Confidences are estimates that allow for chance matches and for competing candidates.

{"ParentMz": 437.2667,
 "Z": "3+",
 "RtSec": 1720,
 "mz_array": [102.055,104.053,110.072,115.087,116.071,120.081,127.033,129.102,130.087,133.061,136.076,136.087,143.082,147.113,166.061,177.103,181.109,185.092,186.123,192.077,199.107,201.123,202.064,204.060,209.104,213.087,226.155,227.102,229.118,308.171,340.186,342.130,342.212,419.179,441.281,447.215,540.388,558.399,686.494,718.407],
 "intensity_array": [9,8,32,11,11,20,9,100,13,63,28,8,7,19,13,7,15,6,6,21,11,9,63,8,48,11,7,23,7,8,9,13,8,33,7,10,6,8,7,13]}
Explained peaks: 133.061: y1 +N, 143.082: b2 +AA, 342.212: b4 +KA, 441.281: b5 +V, 229.118: y2-NH3, 115.087: a2, 102.055: imm E
Sequences that fit: {"AAKAVGKVIPELN": "fairly high"}
Molecular formula: C59H104N16O17; Share of listed intensity explained: 16%; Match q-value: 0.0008; Precursor neutral mass: 1308.778 Da; Residues the ladder does not order: K3-A4, G6-L12

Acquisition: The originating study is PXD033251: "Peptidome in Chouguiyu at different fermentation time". This sample is of Siniperca chuatsi origin. Sample conditions: material: fermented fish (Chouguiyu); treatment: spontaneous fermentation; time: 8 days fermentation; extract: peptide extract (0.01 M HCl, ethanol deproteinised). Digestion protocol: none (no protease). Acquisition details: instrument Q Exactive HF, fragmentation HCD.